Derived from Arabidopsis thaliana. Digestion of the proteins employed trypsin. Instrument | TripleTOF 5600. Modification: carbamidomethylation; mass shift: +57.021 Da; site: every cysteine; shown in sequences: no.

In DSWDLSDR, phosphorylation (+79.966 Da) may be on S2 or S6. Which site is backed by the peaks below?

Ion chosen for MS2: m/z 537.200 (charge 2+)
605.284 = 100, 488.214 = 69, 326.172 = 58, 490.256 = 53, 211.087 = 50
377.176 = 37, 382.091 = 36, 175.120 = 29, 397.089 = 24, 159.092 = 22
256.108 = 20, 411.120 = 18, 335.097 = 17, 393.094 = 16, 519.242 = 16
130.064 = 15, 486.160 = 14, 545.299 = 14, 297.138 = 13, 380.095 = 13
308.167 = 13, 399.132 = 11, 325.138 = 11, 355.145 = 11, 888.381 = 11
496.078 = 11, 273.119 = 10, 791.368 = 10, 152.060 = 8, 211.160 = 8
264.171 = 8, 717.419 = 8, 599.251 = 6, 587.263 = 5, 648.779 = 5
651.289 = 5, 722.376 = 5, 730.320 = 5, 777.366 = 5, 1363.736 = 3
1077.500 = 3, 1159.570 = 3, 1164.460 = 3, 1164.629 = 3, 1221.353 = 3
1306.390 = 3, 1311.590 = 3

The site that agrees with y3 at 377.176, y4 at 490.256 and y5 at 605.284 is S2 and not S6. S2 carries the modification: DS(+79.97)WDLSDR.

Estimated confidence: secure, 99%
Assigned peaks: y5 at 605.284, precursor-H3PO4++ at 488.214, y4 at 490.256, y3 at 377.176, y1 at 175.120, imm(W) at 159.092, b4-H3PO4 at 486.160, y2-NH3 at 273.119, y6 at 791.368, b5-H3PO4 at 599.251, y5-H2O at 587.263